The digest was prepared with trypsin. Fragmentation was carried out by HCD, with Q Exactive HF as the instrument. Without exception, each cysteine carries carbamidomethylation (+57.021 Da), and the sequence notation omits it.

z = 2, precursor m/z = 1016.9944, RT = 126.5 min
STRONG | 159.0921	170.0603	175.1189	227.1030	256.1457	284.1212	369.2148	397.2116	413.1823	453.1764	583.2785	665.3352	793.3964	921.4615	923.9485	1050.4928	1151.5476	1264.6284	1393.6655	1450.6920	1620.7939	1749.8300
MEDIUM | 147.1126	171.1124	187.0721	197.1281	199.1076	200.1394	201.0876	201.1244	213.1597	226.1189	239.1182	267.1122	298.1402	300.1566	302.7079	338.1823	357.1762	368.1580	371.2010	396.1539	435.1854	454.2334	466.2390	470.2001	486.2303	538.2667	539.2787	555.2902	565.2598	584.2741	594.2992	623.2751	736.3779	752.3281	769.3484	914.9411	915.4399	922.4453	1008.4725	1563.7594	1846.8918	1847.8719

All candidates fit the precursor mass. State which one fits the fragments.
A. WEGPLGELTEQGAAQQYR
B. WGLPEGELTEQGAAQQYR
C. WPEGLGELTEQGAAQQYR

C

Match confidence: very high
Assigned peaks:
imm W	159.0921
int. GL	171.1124
y1	175.1189
int. EG	187.0721
int. PE-CO	199.1076
int. PE	227.1030
a2	256.1457
int. PEG	284.1212
int. EGL	300.1566
y2	338.1823
int. EGLG	357.1762
b3	413.1823
y3	466.2390
b4	470.2001
a5	555.2902
b5	583.2785
y4	594.2992
y5	665.3352
y6	736.3779
b7	769.3484
y7	793.3964
y17-H2O++	914.9411
y17-NH3++	915.4399
y8	921.4615
y17++	923.9485
p-NH3++	1008.4725
y9	1050.4928
y10	1151.5476
y11	1264.6284
y12	1393.6655
y13	1450.6920
y14	1563.7594
y15	1620.7939
y16	1749.8300
y17	1846.8918